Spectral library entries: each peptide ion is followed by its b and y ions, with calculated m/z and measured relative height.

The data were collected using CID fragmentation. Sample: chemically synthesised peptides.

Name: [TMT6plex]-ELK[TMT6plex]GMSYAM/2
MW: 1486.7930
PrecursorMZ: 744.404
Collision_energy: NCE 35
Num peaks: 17
359.213 8 b1
443.792 7 b4^2
471.191 2 y4
472.297 7 b2
509.312 21 b5^2
552.828 38 b6^2
602.231 1 y5
634.360 75 b7^2
659.253 2 y6
669.878 100 b8^2
829.555 3 b3
886.576 1 b4
1016.511 4 y7
1017.617 5 b5
1104.649 2 b6
1129.595 8 y8
1267.712 3 b7

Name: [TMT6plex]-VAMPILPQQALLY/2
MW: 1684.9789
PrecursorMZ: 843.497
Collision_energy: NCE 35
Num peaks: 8
329.239 8 b1
400.276 12 b2
531.316 40 b3
741.453 52 b5
832.456 28 y7
854.537 100 b6
945.540 28 y8
1155.677 16 y10

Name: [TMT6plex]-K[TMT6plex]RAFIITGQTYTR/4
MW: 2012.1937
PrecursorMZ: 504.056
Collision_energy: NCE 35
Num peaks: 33
175.119 6 y1
248.515 3 b2^3
270.642 5 y4^2
276.167 14 y2
321.216 8 b4^3
334.672 3 y5^2
358.911 25 b5^3
372.268 2 b2^2
396.606 98 b6^3
407.787 2 b3^2
413.706 6 y7^2
430.288 95 b7^3
439.230 35 y3
449.296 43 b8^3
470.248 3 y8^2
476.265 8 y12^3
481.321 8 b4^2
491.982 100 b9^3
525.664 23 b10^3
526.790 3 y9^2
537.863 46 b5^2
540.278 68 y4
587.428 3 b1
594.405 80 b6^2
613.701 9 b12^3
635.843 14 y11^2
644.929 38 b7^2
668.336 15 y5
673.440 51 b8^2
725.358 25 y6
737.469 40 b9^2
787.993 9 b10^2
826.405 15 y7

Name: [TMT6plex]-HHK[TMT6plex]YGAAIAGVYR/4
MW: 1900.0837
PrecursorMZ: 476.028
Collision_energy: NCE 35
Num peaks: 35
175.119 2 y1
252.648 2 b2^2
283.158 5 y5^2
287.853 6 b3^3
338.182 6 y2
339.700 3 y6^2
342.208 5 b4^3
361.215 7 b5^3
367.229 3 b1
375.219 1 y7^2
384.894 25 b6^3
408.573 100 b7^3
410.737 1 y8^2
431.277 7 b3^2
437.251 40 y3
439.248 1 y9^2
446.268 31 b8^3
466.608 2 y11^3
469.947 54 b9^3
488.954 6 b10^3
494.272 38 y4
504.288 1 b2
512.808 4 b4^2
520.780 2 y10^2
521.977 3 b11^3
541.319 2 b5^2
565.309 35 y5
576.838 8 b6^2
612.356 39 b7^2
668.898 20 b8^2
678.393 5 y6
699.409 1 y11^2
704.417 3 b9^2
732.927 1 b10^2
749.430 2 y7

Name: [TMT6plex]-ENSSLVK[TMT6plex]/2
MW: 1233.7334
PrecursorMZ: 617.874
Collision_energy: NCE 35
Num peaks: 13
338.234 2 y4^2
359.213 47 b1
376.276 100 y1
473.256 31 b2
475.344 47 y2
560.288 29 b3
588.428 36 y3
647.320 34 b4
675.460 36 y4
760.404 60 b5
762.492 39 y5
859.472 89 b6
876.535 67 y6

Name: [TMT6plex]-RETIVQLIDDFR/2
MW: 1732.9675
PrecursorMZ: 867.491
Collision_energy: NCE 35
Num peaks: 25
322.187 62 y2
386.271 3 b1
437.214 19 y3
478.790 3 b6^2
552.241 1 y4
610.338 1 y10^2
649.388 10 b9^2
665.325 1 y5
674.859 4 y11^2
706.901 10 b10^2
729.446 2 b4
778.409 9 y6
780.435 9 b11^2
828.514 7 b5
906.468 2 y7
956.573 3 b6
1005.536 2 y8
1069.657 2 b7
1118.620 3 y9
1182.741 3 b8
1219.668 4 y10
1297.768 50 b9
1348.711 5 y11
1412.795 100 b10
1559.863 5 b11

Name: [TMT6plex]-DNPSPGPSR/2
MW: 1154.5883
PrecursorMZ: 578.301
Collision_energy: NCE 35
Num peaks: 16
175.119 11 y1
300.659 1 y6^2
345.197 94 b1
359.204 5 y3
416.225 5 y4
459.240 50 b2
513.278 32 y5
556.293 24 b3
600.310 7 y6
643.325 91 b4
697.363 80 y7
740.378 5 b5
797.399 19 b6
811.406 100 y8
894.452 1 b7
981.484 16 b8

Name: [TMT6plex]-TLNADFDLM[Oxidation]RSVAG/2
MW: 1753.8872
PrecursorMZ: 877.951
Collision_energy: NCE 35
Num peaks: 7
558.345 12 b3
744.409 100 b5
749.397 50 y7
804.916 62 b12^2
840.435 75 b13^2
1006.504 100 b7
1011.493 38 y9

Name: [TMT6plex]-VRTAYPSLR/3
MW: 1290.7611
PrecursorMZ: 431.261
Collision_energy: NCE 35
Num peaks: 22
175.119 32 y1
236.648 15 y4^2
243.174 25 b2^2
288.203 4 y2
293.697 9 b3^2
318.179 5 y5^2
329.239 15 b1
375.235 13 y3
404.222 2 y7^2
410.748 39 b5^2
459.274 5 b6^2
472.288 100 y4
482.272 2 y8^2
485.340 3 b2
502.790 65 b7^2
559.332 75 b8^2
635.351 16 y5
657.424 2 b4
706.388 11 y6
807.436 9 y7
820.488 3 b5
1004.573 8 b7

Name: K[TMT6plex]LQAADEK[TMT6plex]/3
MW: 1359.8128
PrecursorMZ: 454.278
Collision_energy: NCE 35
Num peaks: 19
300.208 15 b3^2
310.676 4 y3^2
335.726 42 b4^2
346.195 9 y4^2
371.245 100 b5^2
376.276 45 y1
381.713 17 y5^2
428.758 53 b6^2
445.743 87 y6^2
471.349 15 b2
493.279 91 b7^2
502.285 2 y7^2
505.318 36 y2
599.408 15 b3
620.345 45 y3
670.445 6 b4
691.382 9 y4
741.482 2 b5
762.419 6 y5